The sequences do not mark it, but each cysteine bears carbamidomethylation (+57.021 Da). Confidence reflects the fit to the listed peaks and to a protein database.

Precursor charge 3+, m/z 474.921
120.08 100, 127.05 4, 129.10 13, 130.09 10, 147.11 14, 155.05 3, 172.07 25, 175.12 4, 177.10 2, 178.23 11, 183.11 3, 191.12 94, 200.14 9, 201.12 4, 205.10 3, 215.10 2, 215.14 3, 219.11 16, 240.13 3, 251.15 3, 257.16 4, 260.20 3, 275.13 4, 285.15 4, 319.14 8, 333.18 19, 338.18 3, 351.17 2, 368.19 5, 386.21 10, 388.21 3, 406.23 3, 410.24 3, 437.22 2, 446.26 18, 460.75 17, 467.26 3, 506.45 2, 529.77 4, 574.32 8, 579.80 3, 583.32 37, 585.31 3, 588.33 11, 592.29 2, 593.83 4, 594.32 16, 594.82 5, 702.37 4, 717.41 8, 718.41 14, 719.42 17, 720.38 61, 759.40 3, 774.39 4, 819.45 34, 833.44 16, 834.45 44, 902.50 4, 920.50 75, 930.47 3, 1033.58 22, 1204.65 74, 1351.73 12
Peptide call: AFGNITVHHIGEK (99%)
Modified residues: none
Monoisotopic mass: 1421.7415 Da
Share of listed intensity explained: 78%
Bond coverage: 11 of 12
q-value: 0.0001
Source protein: protein-tyrosine-phosphatase (LOC113497970, A0A7E5VZB1)
Observed mass: 1421.741 Da
Fragment matches: imm. F 120.08, y1-H2O 129.10, y1-NH3 130.09, y1 147.11, internal GN 172.07, internal FG-CO 177.10, internal TV-H2O 183.11, a2 191.12, internal TV 201.12, internal FG 205.10, internal IT 215.14, b2 219.11, internal HI 251.15, internal HH 275.13, internal GNI 285.15, internal FGN 319.14, y3 333.18, internal TVH 338.18, internal GNIT 386.21, internal HHI 388.21, internal HIGE 437.22, y4 446.26, y8²⁺ 460.75, y10²⁺ 574.32, y5 583.32, y11-H2O²⁺ 593.83, y11-NH3²⁺ 594.32, y6-H2O 702.37, y6 720.38, y7 819.45, y8 920.50, y9 1033.58, y11 1204.65, y12 1351.73

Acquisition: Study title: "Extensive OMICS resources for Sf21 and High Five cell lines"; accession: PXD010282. Organisms in this study: Spodoptera frugiperda and Trichoplusia ni. Recorded for this sample: strain: High Five; material: cells; extract: tryptic peptides, high pH reversed-phase prefractionated; method: MaxQuant Andromeda peak list, HCD FTMS. Digestion enzyme: trypsin. These are deconvoluted peaks, so an ion of higher charge, the precursor included, can appear at its 1+ m/z.